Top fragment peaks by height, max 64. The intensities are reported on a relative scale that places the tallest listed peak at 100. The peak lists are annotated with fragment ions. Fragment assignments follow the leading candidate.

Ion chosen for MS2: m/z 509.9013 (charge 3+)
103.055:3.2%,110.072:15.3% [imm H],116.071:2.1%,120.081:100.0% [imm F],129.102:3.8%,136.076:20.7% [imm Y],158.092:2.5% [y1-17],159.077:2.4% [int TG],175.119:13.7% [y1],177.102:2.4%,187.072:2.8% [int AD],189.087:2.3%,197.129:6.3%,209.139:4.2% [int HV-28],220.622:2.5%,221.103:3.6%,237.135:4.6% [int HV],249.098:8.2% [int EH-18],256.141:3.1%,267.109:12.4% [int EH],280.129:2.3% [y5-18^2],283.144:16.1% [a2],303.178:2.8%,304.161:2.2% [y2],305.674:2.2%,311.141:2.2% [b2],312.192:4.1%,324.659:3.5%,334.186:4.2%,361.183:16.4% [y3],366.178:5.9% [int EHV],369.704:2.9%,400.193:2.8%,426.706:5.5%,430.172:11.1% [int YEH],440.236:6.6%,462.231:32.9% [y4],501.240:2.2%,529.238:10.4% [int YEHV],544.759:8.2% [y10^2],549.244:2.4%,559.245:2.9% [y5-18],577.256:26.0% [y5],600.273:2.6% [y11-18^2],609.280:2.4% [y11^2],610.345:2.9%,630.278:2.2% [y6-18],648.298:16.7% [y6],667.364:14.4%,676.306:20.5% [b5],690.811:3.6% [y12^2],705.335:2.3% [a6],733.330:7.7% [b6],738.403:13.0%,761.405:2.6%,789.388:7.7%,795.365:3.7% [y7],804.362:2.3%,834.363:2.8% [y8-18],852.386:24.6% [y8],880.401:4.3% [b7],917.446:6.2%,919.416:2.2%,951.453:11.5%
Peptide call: FYEHVGFADTGER [0.99]
Modified residues: none
Formula: C69H94N18O22
Monoisotopic mass: 1526.6790 Da
Mass error: +2.0 ppm
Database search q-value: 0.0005
From protein: Acetyltransferase family protein (C7S16_1719, A0AAW9CXB6)
Position in protein: 133-145
Organism: Burkholderia thailandensis
Observed mass: 1526.682 Da
Order not fixed by the main ion series: H4-V5

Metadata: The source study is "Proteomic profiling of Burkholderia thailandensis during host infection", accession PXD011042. Organisms in this study: Homo sapiens and Burkholderia thailandensis. Sample details: extract: total lysate (input); fraction: gel band 9. Protein digestion was performed with trypsin. Mass spectrometer used: Q Exactive.